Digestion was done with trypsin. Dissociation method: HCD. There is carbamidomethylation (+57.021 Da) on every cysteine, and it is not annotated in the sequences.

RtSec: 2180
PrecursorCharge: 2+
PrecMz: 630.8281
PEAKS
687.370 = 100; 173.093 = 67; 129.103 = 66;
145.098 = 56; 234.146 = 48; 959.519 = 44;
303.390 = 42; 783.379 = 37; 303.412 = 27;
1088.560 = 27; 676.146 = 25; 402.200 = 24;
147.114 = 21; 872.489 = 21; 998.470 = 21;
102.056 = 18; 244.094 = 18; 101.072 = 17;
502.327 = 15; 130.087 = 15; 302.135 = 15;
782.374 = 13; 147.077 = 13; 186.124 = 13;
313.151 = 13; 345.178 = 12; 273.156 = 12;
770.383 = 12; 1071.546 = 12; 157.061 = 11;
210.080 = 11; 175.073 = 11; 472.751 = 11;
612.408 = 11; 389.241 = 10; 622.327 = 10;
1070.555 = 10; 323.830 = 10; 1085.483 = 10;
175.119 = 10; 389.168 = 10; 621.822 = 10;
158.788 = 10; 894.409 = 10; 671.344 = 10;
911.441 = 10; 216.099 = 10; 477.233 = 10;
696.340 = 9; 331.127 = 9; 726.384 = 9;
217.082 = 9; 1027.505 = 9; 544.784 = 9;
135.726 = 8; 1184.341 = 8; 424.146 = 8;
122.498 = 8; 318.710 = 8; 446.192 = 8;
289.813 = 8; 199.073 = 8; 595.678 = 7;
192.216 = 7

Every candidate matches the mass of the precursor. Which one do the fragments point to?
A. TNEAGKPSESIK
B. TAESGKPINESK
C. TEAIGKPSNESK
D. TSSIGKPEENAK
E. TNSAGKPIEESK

B, namely TAESGKPINESK. Tally of matched b and y ions: 2 for A, 14 for B, 6 for C, 1 for D and 4 for E.

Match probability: 99%
Fragment assignments: 102.056 -> imm E, 129.103 -> y1-H2O, 130.087 -> y1-NH3, 145.098 -> a2, 147.114 -> y1, 173.093 -> b2, 186.124 -> internal-GK, 199.073 -> internal-ES-H2O, 216.099 -> internal-NE-CO, 217.082 -> internal-ES, 234.146 -> y2, 244.094 -> internal-NE, 273.156 -> internal-SGK, 302.135 -> b3, 331.127 -> internal-NES, 345.178 -> y3-H2O, 389.168 -> b4, 402.200 -> internal-ESGK, 446.192 -> b5, 477.233 -> y4, 544.784 -> y10 2+, 621.822 -> p-H2O 2+, 622.327 -> p-H2O 2+ 13C, 671.344 -> b7, 687.370 -> y6, 872.489 -> y8, 959.519 -> y9, 1027.505 -> b10, 1070.555 -> y10-H2O, 1071.546 -> y10-NH3, 1088.560 -> y10